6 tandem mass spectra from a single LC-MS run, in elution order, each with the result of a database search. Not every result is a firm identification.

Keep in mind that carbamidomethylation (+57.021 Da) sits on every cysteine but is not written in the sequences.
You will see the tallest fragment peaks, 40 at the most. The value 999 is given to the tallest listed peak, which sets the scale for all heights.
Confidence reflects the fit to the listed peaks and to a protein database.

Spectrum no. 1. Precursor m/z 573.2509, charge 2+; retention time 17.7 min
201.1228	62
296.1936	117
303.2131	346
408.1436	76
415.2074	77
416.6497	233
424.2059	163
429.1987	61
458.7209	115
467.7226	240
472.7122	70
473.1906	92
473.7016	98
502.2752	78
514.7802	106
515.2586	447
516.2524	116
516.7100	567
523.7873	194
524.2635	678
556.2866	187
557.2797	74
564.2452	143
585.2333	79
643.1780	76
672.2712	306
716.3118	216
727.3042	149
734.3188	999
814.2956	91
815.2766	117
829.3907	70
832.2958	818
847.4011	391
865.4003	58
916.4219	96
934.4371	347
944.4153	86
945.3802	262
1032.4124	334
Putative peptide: ISICSS(ph)DKR
Probability correct: 95%
Molecular formula: C42H77N14O19PS
Calculated monoisotopic mass: 1144.4948 Da
Peak annotations:
201.1228	62	b2
296.1936	117	b3-H2O
303.2131	346	y2
408.1436	76	y6-NH3 2+
415.2074	77	?
416.6497	233	y6 2+
424.2059	163	y7-H3PO4 2+
429.1987	61	?
458.7209	115	?
467.7226	240	y8-H3PO4 2+
472.7122	70	?
473.1906	92	y7 2+
473.7016	98	?
502.2752	78	?
514.7802	106	?
515.2586	447	?
516.2524	116	?
516.7100	567	y8 2+
523.7873	194	?
524.2635	678	precursor-H3PO4 2+
556.2866	187	?
557.2797	74	?
564.2452	143	precursor-H2O 2+
585.2333	79	y4
643.1780	76	?
672.2712	306	y5
716.3118	216	?
727.3042	149	?
734.3188	999	y6-H3PO4
814.2956	91	y6-H2O
815.2766	117	y6-NH3
829.3907	70	?
832.2958	818	y6
847.4011	391	y7-H3PO4
865.4003	58	?
916.4219	96	?
934.4371	347	y8-H3PO4
944.4153	86	?
945.3802	262	y7
1032.4124	334	y8

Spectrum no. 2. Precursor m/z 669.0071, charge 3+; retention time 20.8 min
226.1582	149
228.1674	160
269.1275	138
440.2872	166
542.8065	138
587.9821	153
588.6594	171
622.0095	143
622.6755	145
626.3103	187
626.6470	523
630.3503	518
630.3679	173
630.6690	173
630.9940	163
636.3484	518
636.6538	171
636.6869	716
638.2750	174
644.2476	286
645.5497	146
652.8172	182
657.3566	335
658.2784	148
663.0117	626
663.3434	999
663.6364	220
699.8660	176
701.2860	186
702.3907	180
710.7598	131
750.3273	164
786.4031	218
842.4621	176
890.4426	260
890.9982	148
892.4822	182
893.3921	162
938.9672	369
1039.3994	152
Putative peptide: KPLTS(ph)SSAAPQRPISTQR
Probability correct: 55%
Next best: KPLTSSSAAPQRPIS(ph)TQR 15%; KPLTSSSAAPQRPIST(ph)QR 5%; KPLTSS(ph)SAAPQRPISTQR 5%
Localization is not certain.
Peak annotations (best match):
226.1582	149	b2
228.1674	160	?
269.1275	138	?
440.2872	166	b4
542.8065	138	?
587.9821	153	?
588.6594	171	?
622.0095	143	?
622.6755	145	?
626.3103	187	y17 3+
626.6470	523	?
630.3503	518	?
630.3679	173	?
630.6690	173	?
630.9940	163	?
636.3484	518	precursor-H3PO4 3+
636.6538	171	?
636.6869	716	precursor-H3PO4 3+ iso1
638.2750	174	?
644.2476	286	?
645.5497	146	?
652.8172	182	b12 2+
657.3566	335	?
658.2784	148	?
663.0117	626	precursor-H2O 3+
663.3434	999	precursor-NH3 3+
663.6364	220	?
699.8660	176	y13 2+
701.2860	186	?
702.3907	180	?
710.7598	131	?
750.3273	164	?
786.4031	218	?
842.4621	176	?
890.4426	260	y16 2+
890.9982	148	?
892.4822	182	?
893.3921	162	?
938.9672	369	y17 2+
1039.3994	152	?

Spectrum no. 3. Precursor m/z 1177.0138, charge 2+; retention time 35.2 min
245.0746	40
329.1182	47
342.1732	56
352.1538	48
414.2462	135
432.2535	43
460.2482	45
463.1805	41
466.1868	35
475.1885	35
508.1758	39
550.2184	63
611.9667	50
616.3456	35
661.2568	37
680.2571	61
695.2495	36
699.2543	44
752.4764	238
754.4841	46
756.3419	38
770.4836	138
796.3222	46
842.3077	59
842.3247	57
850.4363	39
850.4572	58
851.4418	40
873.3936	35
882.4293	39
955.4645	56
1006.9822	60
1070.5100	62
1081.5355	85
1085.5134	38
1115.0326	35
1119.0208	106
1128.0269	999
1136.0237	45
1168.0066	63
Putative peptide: DETFGEYSDSDEKPLKGS(ph)LR
Probability correct: 80%
Peak annotations:
245.0746	40	b2
329.1182	47	?
342.1732	56	?
352.1538	48	?
414.2462	135	y4-H3PO4
432.2535	43	?
460.2482	45	?
463.1805	41	?
466.1868	35	?
475.1885	35	b4-H2O
508.1758	39	?
550.2184	63	b5
611.9667	50	?
616.3456	35	?
661.2568	37	b6-H2O
680.2571	61	?
695.2495	36	?
699.2543	44	?
752.4764	238	y7-H3PO4
754.4841	46	?
756.3419	38	?
770.4836	138	?
796.3222	46	?
842.3077	59	?
842.3247	57	b7
850.4363	39	?
850.4572	58	y7
851.4418	40	?
873.3936	35	?
882.4293	39	?
955.4645	56	y17-H3PO4 2+
1006.9822	60	?
1070.5100	62	y19-H3PO4 2+
1081.5355	85	?
1085.5134	38	?
1115.0326	35	?
1119.0208	106	?
1128.0269	999	precursor-H3PO4 2+
1136.0237	45	?
1168.0066	63	precursor-H2O 2+

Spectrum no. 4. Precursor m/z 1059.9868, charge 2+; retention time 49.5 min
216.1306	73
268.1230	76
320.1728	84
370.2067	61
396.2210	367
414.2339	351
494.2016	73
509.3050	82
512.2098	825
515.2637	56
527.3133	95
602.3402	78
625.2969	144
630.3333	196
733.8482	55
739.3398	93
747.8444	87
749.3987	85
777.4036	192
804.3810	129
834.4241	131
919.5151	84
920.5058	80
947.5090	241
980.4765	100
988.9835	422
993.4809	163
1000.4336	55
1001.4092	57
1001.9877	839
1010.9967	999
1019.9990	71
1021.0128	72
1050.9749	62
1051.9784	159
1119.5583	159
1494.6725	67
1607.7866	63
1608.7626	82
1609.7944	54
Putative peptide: RYPNVFGIGDCTNLPTS(ph)K
Probability correct: 95%
Molecular formula: C89H140N25O31PS
Calculated monoisotopic mass: 2117.9605 Da
Peak annotations:
216.1306	73	y2-H3PO4
268.1230	76	?
320.1728	84	b2
370.2067	61	?
396.2210	367	?
414.2339	351	y4-H3PO4
494.2016	73	y4-H2O
509.3050	82	?
512.2098	825	y4
515.2637	56	internal-PNVFG
527.3133	95	y5-H3PO4
602.3402	78	a5
625.2969	144	y5
630.3333	196	b5
733.8482	55	?
739.3398	93	y6
747.8444	87	b13 2+
749.3987	85	?
777.4036	192	b6
804.3810	129	b14 2+
834.4241	131	b7
919.5151	84	a8
920.5058	80	?
947.5090	241	b8
980.4765	100	?
988.9835	422	?
993.4809	163	?
1000.4336	55	y8
1001.4092	57	?
1001.9877	839	?
1010.9967	999	precursor-H3PO4 2+
1019.9990	71	?
1021.0128	72	?
1050.9749	62	precursor-H2O 2+
1051.9784	159	?
1119.5583	159	b10
1494.6725	67	b13
1607.7866	63	b14
1608.7626	82	?
1609.7944	54	?

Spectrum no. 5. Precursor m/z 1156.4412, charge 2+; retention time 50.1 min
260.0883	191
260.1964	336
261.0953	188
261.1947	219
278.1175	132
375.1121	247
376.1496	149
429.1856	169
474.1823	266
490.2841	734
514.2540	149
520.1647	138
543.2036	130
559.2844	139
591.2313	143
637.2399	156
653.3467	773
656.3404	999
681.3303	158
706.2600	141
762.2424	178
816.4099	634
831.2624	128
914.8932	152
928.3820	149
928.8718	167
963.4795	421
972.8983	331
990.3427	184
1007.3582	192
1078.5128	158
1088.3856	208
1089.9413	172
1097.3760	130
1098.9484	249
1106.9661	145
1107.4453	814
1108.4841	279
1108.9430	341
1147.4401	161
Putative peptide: VGDSDYS(ph)DGEEDFYYTEIK
Probability correct: 95%
Molecular formula: C98H135N20O43P
Calculated monoisotopic mass: 2310.8730 Da
Peak annotations:
260.0883	191	internal-GDS
260.1964	336	y2
261.0953	188	?
261.1947	219	?
278.1175	132	?
375.1121	247	internal-GDSD
376.1496	149	?
429.1856	169	?
474.1823	266	b5
490.2841	734	y4
514.2540	149	?
520.1647	138	?
543.2036	130	?
559.2844	139	?
591.2313	143	?
637.2399	156	b6
653.3467	773	y5
656.3404	999	?
681.3303	158	?
706.2600	141	b7-H3PO4
762.2424	178	?
816.4099	634	y6
831.2624	128	?
914.8932	152	?
928.3820	149	y15-H3PO4 2+
928.8718	167	?
963.4795	421	y7
972.8983	331	?
990.3427	184	?
1007.3582	192	b10-H3PO4
1078.5128	158	y8
1088.3856	208	?
1089.9413	172	?
1097.3760	130	?
1098.9484	249	?
1106.9661	145	?
1107.4453	814	precursor-H3PO4 2+
1108.4841	279	?
1108.9430	341	?
1147.4401	161	precursor-H2O 2+

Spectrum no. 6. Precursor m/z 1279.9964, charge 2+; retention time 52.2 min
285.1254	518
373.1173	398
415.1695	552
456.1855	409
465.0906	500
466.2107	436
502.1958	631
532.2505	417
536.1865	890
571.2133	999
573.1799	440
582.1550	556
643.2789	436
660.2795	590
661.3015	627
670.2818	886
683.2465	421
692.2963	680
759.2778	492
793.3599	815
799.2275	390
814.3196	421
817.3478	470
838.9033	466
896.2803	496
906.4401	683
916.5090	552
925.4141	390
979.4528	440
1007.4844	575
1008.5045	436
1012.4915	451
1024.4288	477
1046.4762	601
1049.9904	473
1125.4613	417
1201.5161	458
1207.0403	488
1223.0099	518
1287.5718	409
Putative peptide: VDS(ph)MSSVEEDDYDTLTDIDSDK
Probability correct: 35%
Next best: VDSMS(ph)SVEEDDYDTLTDIDSDK 30%; VDSMSS(ph)VEEDDYDTLTDIDSDK 15%; VDSMSSVEEDDY(ph)DTLTDIDSDK 10%
Localization is not certain.
Peak annotations (best match):
285.1254	518	?
373.1173	398	?
415.1695	552	b4-H3PO4
456.1855	409	?
465.0906	500	?
466.2107	436	?
502.1958	631	b5-H3PO4
532.2505	417	?
536.1865	890	?
571.2133	999	?
573.1799	440	?
582.1550	556	b5-H2O
643.2789	436	?
660.2795	590	?
661.3015	627	?
670.2818	886	?
683.2465	421	?
692.2963	680	y6
759.2778	492	?
793.3599	815	y7
799.2275	390	?
814.3196	421	y14-NH3 2+
817.3478	470	b8-H3PO4
838.9033	466	?
896.2803	496	?
906.4401	683	y8
916.5090	552	?
925.4141	390	?
979.4528	440	?
1007.4844	575	y9
1008.5045	436	?
1012.4915	451	?
1024.4288	477	?
1046.4762	601	?
1049.9904	473	?
1125.4613	417	?
1201.5161	458	?
1207.0403	488	?
1223.0099	518	?
1287.5718	409	?

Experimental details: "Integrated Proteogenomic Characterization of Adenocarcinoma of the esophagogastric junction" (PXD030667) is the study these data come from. The analysed material came from Homo sapiens. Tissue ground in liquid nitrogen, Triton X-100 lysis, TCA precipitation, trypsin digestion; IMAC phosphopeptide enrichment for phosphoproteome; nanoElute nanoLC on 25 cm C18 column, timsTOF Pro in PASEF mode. Digestion: trypsin.